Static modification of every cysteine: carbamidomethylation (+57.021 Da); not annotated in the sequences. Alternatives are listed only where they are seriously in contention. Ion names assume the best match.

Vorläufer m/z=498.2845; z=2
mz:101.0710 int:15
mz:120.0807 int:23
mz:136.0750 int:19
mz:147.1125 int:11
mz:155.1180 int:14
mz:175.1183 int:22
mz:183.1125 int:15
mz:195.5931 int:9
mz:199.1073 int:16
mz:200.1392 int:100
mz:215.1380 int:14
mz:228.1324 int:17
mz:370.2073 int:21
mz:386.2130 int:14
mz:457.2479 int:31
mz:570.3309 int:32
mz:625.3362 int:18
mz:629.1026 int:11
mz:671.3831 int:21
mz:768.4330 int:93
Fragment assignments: [(175.1183, "y1"), (199.1073, "int PT"), (200.1392, "a2"), (215.1380, "int TL"), (228.1324, "b2"), (386.2130, "y4"), (457.2479, "y5"), (570.3309, "y6"), (671.3831, "y7"), (768.4330, "y8")]
First choice: NLPTLAGGPR, almost certain
Chemical formula: C43H74N14O13; Precursor mass error: -1.5 ppm; Protein's organism: Physcomitrium patens; Observed mass: 994.554 Da; Residues whose order the peaks leave open: N1-L2, G7-P9

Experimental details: Species in the dataset: Physcomitrium patens and Arabidopsis thaliana. enzyme=trypsin. Instrument = Q Exactive.